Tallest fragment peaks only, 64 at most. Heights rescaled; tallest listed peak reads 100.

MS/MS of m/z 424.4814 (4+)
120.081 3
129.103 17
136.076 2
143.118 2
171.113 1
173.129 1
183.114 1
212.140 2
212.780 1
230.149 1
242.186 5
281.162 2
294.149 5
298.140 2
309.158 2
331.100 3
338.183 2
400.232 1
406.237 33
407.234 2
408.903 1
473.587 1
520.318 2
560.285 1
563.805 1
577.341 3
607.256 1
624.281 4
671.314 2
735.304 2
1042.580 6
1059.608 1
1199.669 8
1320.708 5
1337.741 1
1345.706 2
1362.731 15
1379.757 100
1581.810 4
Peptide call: LSDPRKREIFDRY (strong, 90%)
Modifications: none
Formula: C75H119N23O22
Calculated mass: 1693.8900 Da
Share of listed intensity explained: 53%
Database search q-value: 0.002
Protein match: DnaJ homolog subfamily B member 1 (DNAJB1, P25685)
Location: 55-67
Organism: Homo sapiens
Measured neutral mass: 1693.896 Da
Assigned peaks:
- 120.081: imm F
- 136.076: imm Y
- 173.129: a2
- 183.114: b2-H2O
- 298.140: b3-H2O
- 338.183: y2
- 563.805: y8++
- 1362.731: y10-NH3
- 1379.757: y10
- 1581.810: y12

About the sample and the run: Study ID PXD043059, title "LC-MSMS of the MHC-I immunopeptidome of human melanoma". Sampled organism(s): Homo sapiens. Sample conditions: extract: MHC class I immunoprecipitated peptides. The experiment did not involve protease digestion of the sample. Instrument = orbitrap.